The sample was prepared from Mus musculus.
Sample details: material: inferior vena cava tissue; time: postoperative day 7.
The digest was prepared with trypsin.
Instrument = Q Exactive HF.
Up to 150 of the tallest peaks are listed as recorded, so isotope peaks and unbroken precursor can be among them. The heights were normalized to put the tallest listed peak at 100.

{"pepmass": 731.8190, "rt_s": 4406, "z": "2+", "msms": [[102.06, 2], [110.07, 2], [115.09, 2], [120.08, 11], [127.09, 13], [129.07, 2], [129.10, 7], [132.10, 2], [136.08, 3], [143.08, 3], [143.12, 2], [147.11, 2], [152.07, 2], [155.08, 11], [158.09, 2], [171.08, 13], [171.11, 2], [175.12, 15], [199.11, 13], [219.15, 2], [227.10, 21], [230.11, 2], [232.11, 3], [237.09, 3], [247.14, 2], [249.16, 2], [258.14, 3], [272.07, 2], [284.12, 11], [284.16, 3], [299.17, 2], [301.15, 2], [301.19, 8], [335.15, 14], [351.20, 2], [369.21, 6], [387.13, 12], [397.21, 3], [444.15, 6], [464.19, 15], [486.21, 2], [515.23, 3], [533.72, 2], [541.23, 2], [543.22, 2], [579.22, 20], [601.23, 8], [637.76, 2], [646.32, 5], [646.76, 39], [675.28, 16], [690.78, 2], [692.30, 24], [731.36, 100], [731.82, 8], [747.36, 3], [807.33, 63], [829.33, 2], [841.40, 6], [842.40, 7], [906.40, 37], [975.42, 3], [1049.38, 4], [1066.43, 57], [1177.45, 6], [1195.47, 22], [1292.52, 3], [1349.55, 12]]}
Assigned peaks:
mz,ion
175.12,y1 +R
335.15,y2 +C(+57.02)
464.19,y3 +E
579.22,y4 +D
692.30,y5 +I
807.33,y6 +D
906.40,y7 +V
1066.43,y8 +C(+57.02)
533.72,y8++
1195.47,y9 +E
1292.52,y10 +P
646.76,y10++
1349.55,y11 +G
675.28,y11++
171.11,b2 +IG
397.21,b4 +PE
158.09,y1-NH3
1177.45,y9-H2O
637.76,y10-H2O++
143.12,a2
369.21,a4
731.82,precursor++
127.09,internal-GP-CO
155.08,internal-GP
199.11,internal-PE-CO
227.10,internal-PE
284.12,internal-GPE
387.13,internal-PEC(+57.02)
444.15,internal-GPEC(+57.02)
601.23,internal-PEC(+57.02)VD
102.06,immonium E
Leading candidate: IGPEC(+57.02)VDIDEC(+57.02)R (confident, 99%)
Modifications: carbamidomethylation on C5 and carbamidomethylation on C11 | Chemical formula: C58H95N17O23S2 | Calculated mass: 1461.6228 Da | Mass error: +0.4 ppm | Protein match: EGF-containing fibulin-like extracellular matrix protein 2 (Efemp2, Q9WVJ9) | Position in protein: 158-169 | Organism: Mus musculus | Stretches of unproven order: none